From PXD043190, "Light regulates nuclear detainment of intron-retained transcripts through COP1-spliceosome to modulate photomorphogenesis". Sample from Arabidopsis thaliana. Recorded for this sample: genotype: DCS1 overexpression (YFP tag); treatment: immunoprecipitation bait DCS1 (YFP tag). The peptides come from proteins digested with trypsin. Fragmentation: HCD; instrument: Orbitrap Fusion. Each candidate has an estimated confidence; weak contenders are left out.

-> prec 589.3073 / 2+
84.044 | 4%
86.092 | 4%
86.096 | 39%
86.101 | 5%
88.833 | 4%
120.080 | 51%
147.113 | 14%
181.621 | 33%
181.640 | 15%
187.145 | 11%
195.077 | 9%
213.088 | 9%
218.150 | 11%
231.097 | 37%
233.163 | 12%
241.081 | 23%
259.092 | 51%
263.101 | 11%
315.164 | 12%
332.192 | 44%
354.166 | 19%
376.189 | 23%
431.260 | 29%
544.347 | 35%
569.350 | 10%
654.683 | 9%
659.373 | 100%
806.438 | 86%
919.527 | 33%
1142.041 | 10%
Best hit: EELFDLVNAK (confidence 0.99)
Modified residues: none; Calculated monoisotopic mass: 1176.6027 Da; Measured neutral mass: 1176.600 Da; Stretches of unproven order: none
Annotation: 84.044 (immonium E-H2O); 86.096 (immonium L/I); 120.080 (immonium F); 147.113 (y1); 218.150 (y2); 231.097 (a2); 241.081 (b2-H2O); 259.092 (b2); 263.101 (internal FD); 315.164 (y3-NH3); 332.192 (y3); 354.166 (b3-H2O); 376.189 (internal LFD); 431.260 (y4); 544.347 (y5); 659.373 (y6); 806.438 (y7); 919.527 (y8)